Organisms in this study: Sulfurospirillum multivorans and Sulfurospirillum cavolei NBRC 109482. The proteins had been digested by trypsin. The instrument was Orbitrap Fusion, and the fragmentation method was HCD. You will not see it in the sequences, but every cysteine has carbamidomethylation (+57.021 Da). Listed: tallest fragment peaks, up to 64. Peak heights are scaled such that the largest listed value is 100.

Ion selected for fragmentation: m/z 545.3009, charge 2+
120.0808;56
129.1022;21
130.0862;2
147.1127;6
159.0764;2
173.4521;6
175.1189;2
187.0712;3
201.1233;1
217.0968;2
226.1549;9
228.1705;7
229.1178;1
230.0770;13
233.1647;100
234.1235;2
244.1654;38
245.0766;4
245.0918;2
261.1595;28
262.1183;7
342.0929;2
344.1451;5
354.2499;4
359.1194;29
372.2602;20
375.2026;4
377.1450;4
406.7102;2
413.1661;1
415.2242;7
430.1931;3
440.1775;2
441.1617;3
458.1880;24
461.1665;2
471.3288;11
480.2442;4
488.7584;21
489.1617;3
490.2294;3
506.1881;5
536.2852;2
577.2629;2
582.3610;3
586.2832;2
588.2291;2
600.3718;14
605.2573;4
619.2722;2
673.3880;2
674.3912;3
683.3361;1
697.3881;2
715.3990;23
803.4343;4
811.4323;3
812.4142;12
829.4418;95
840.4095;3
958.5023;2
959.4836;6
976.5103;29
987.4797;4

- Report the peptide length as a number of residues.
  The peptide has 9 residues.

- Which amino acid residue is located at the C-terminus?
  Lysine, K.

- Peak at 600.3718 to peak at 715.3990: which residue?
  The gap comes to 115.0272. The residue that fits is aspartate (D), residue mass 115.0269.

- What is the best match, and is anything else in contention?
  LFNDEVKPK
Estimated confidence: very strong, 99%

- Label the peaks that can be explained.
  a(2) (233.16); y(7) (829.44); immonium F (120.08); y(2) (244.17); int NDE (359.12); y(8) (976.51); b(2) (261.16); int NDEV (458.19); y(6) (715.40); y(1)-18 (129.10); y(8)(2+) (488.76); y(3) (372.26); y(5) (600.37); int ND (230.08); y(7)-17 (812.41); y(4) (471.33); y(2)-18 (226.15); int FN (262.12); int VK (228.17); y(7)(2+) (415.22); y(8)-17 (959.48); y(1) (147.11); int FNDE (506.19); int DEV (344.15); int DE (245.08); int FND (377.15); y(3)-18 (354.25); b(3) (375.20); y(8)-17(2+) (480.24); b(4) (490.23); y(7)-18 (811.43); y(5)-18 (582.36); y(7)-17(2+) (406.71); b(5) (619.27); y(6)-18 (697.39); y(1)-17 (130.09); y(8)-18 (958.50); int FN-28 (234.12); int EV (229.12); int EV-28 (201.12)

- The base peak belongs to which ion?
  m/z 233.1647 is labelled a(2), which refers to the first 2 residues (LF), charge 1+, minus CO.